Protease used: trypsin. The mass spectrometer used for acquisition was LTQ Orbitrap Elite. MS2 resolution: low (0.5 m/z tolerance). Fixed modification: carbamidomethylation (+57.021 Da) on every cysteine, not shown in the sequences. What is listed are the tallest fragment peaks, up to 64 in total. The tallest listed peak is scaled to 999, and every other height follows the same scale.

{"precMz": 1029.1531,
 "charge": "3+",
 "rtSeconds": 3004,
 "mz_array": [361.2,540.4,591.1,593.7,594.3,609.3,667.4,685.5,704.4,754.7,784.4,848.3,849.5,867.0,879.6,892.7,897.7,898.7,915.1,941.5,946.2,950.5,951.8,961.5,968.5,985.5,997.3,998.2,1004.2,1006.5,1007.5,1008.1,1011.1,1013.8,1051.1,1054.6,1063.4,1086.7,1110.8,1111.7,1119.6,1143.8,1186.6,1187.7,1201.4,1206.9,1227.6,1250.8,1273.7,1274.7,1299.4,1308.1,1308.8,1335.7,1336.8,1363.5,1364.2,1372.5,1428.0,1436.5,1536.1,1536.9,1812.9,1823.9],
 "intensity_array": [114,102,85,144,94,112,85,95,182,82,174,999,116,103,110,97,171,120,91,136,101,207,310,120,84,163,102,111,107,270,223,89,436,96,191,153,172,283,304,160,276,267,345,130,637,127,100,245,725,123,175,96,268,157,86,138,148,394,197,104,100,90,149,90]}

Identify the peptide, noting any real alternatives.
LTQQDVDNASGQAHSFISPQLPQM(ox)DWR
Probability: 99%

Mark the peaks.
- y6, 848.3
- y10, 1273.7
- y21 2+, 1201.4
- y24 2+, 1372.5
- y9, 1186.6
- b21-H2O 2+, 1110.8
- y19 2+, 1086.7
- b21 2+, 1119.6
- y20 2+, 1143.8
- y22 2+, 1250.8
- b18 2+, 950.5
- y18 2+, 1051.1
- b20 2+, 1063.4
- b9, 985.5
- b17, 1812.9
- b25 2+ or y24-H2O 2+, 1363.5
- b18-H2O 2+, 941.5
- y9 isotope, 1187.7
- y10 isotope, 1274.7
- y7, 961.5
- y2, 361.2
- y14 2+, 879.6
- y25 2+, 1436.5
- y23 2+, 1308.1
- b6, 685.5
- y15 2+, 915.1
- b6-H2O, 667.4
- b9-NH3, 968.5